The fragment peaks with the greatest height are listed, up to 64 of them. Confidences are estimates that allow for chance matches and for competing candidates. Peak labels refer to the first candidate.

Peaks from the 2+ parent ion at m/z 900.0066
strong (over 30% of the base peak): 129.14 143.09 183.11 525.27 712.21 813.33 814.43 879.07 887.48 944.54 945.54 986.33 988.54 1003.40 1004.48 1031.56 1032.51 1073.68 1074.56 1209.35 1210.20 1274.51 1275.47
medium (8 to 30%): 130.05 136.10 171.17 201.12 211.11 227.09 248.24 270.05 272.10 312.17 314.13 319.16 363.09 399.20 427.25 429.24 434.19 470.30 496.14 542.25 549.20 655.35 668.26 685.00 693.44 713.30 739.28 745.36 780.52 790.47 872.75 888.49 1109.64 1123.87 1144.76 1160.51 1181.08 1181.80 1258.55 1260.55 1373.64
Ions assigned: 272.10 [y2], 525.27 [y5], 693.44 [y7], 790.47 [y8], 887.48 [y9], 944.54 [y10], 1031.56 [y11], 1144.76 [y12], 227.09 [b2], 427.25 [b4], 655.35 [b6], 270.05 [a3], 399.20 [a4], 888.49 [y9 M+1], 945.54 [y10 M+1], 1032.51 [y11 M+1]
Rank 1: LLAELDLSGPPPAPGVPR [99%]
PTMs: none
Molecular formula: C82H135N21O24
Calculated monoisotopic mass: 1797.9989 Da
Precursor error: -0.1 ppm
Explained intensity: 25%
Protein match: GTP-binding protein REM 2 (Rem2, Q8VEL9)
Position in protein: 48-65
Precursor neutral mass: 1797.999 Da
Order not shown by the fragments: A3-E4, L5-D6, P12-A13, P14-V16, P17-R18

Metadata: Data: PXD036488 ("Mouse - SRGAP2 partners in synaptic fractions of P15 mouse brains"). The sample under study is from Mus musculus. Sample details: strain: Swiss; material: brain synaptic membrane fraction; time: postnatal day 15; extract: co-immunoprecipitation, on-bead tryptic digest. Enzyme used for proteolysis: trypsin. The fragmentation method was HCD, and the measurements were made on Orbitrap Fusion. The fragment scans are low resolution (about ±0.5 m/z).